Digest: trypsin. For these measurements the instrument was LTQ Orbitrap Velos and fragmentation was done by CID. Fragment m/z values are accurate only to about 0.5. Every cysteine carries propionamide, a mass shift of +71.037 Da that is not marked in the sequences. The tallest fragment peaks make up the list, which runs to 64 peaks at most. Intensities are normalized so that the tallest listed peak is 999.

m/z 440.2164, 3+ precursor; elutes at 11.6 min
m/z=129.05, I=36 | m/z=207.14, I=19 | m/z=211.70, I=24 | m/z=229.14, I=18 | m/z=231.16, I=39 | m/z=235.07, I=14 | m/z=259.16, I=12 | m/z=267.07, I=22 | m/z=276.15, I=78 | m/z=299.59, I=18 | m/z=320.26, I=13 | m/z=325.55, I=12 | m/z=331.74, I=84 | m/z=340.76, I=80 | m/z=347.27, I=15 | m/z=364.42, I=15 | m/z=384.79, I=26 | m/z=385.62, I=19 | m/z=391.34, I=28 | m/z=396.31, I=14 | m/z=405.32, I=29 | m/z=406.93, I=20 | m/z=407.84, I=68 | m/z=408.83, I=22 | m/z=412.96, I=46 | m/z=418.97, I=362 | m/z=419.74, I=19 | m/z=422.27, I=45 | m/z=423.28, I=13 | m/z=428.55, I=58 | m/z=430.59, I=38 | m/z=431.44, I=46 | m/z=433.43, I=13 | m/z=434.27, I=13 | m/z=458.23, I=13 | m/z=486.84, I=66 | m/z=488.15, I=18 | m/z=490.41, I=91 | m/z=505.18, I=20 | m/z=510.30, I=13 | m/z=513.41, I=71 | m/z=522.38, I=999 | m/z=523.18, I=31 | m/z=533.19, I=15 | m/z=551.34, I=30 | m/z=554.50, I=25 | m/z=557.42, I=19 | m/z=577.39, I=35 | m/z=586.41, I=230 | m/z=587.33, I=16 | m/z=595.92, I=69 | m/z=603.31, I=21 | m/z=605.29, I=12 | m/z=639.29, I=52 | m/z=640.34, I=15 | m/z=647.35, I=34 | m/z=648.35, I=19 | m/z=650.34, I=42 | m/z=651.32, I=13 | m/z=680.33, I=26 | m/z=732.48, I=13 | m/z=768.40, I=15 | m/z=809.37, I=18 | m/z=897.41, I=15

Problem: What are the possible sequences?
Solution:
1) FKAYEEEM[Oxidation]KK	99%

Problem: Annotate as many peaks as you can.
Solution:
422.27: y3
211.70: y3++
551.34: y4
680.33: y5
340.76: y5++
486.84: y7++
522.38: y8++
586.41: y9++
639.29: b5
384.79: b6++
331.74: y5-H2O++
423.28: y3 iso1
640.34: b5 iso1

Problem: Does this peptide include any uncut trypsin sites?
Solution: 2 (after K2 and K9).